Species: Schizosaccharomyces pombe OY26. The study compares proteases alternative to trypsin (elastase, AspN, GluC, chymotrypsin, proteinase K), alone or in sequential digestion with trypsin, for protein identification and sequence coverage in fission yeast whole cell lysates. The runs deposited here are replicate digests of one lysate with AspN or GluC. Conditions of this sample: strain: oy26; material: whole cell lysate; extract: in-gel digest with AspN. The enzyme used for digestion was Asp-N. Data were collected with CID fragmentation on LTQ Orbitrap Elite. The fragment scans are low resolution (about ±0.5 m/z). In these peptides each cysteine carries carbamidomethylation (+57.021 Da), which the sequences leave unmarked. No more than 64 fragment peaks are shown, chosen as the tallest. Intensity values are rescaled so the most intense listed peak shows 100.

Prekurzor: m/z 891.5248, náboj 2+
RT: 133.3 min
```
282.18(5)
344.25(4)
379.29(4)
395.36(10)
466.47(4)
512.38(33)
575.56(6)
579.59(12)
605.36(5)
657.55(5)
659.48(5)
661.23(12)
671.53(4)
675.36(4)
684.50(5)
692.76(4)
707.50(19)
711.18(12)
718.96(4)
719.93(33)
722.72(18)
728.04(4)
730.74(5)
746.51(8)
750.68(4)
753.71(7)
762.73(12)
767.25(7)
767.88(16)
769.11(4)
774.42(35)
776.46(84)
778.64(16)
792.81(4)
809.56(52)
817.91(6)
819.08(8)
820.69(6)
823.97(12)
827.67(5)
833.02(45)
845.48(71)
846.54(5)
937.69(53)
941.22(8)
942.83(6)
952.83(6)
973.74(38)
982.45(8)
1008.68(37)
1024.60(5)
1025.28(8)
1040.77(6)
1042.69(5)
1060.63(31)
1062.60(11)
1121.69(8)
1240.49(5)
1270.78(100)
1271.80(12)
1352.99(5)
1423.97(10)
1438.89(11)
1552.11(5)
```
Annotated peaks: 344.25 y3 +ILV; 512.38 y5 +PA; 722.72 y7 +PL; 809.56 y8 +S; 937.69 y9 +K; 1008.68 y10 +A; 1121.69 y11 +L; 661.23 b6; 774.42 b7 +L; 845.48 b8 +A; 973.74 b9 +K; 1060.63 b10 +S; 579.59 b11++ +P; 1270.78 b12 +L; 1438.89 b14 +PA; 719.93 b14++; 776.46 b15++ +I; 833.02 b16++ +L; 282.18 b3-H2O; 1042.69 b10-H2O; 711.18 b14-H2O++; 746.51 a7; 846.54 b8 iso1; 1271.80 b12 iso1
Possible peptides: {"DALVDFLAKSPLPAILV": "99%"}
Molecular formula: C85H140N18O23
Precursor error: +0.7 ppm
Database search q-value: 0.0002
From protein: Homoserine dehydrogenase (hom6, O94671)
Protein positions: 80-96